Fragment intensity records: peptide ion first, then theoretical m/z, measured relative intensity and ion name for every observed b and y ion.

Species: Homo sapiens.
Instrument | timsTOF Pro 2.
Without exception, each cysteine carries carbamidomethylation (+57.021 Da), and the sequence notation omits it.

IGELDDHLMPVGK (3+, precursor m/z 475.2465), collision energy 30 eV
303.203[1008] (y3)
400.255[3147] (y4)
447.222[2058] (b8++)
448.737[3477] (y8++)
506.250[267] (y9++)
528.266[2737] (b5)
531.296[1605] (y5)
562.792[3499] (y10++)
627.313[3127] (y11++)
644.380[1954] (y6)
655.824[10000] (y12++)
780.352[1790] (b7)
781.439[1687] (y7)
896.466[1317] (y8)
1011.493[2263] (y9)
1124.577[2778] (y10)

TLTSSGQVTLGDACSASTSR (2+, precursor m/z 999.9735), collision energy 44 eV
675.331[6206] (b7)
768.331[7812] (y7)
774.399[10000] (b8)
839.368[5840] (y8)
1011.416[1533] (y10)
1231.616[6426] (b13)
1683.760[1678] (y17)

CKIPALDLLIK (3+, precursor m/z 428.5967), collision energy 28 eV
260.197[8369] (y2)
289.133[6631] (b2)
402.217[10000] (b3)
570.307[7134] (b5)
601.392[6294] (y5)
714.476[5059] (y6)
798.418[4214] (b7)